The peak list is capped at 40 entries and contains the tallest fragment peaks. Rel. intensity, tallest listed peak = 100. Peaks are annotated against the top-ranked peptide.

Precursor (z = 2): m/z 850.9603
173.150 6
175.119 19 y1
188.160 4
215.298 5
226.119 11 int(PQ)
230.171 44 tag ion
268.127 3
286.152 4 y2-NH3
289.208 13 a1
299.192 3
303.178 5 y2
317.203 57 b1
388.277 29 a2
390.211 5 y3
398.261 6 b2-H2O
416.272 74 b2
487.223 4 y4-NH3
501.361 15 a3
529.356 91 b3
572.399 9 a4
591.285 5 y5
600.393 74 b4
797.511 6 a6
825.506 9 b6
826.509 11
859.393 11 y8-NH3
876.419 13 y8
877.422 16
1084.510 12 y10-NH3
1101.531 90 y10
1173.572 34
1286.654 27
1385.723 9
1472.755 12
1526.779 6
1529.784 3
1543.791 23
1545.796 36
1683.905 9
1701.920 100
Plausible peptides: {"(+229.16)-SVLAPQPSTSNSQR": "almost certain"}
Chemical formula: C68[13C]4H122N21[15N]O25 | Calculated mass: 1699.9056 Da | Error: +0.3 ppm | Cleavages seen: 9 of 13 | From protein: Proline/serine-rich coiled-coil protein 1 (PSRC1, Q6PGN9) | Organism: Homo sapiens | Observed mass: 1699.906 Da

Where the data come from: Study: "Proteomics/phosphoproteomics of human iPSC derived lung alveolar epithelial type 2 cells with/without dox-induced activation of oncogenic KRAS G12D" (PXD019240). Organism: Homo sapiens. The sample: strain: iPSC line with NKX2-1 GFP and SFTPC tdTomato reporters; material: iPSC-derived alveolar epithelial type 2 cells; genotype: doxycycline-inducible KRAS G12D in AAVS1; extract: whole proteome; tmt mix: doxycycline vs vehicle. The proteins underwent trypsin digestion. The mass spectrometer was Q Exactive HF-X. Processing: isotope clusters collapsed and converted to charge 1; other peaks left as measured.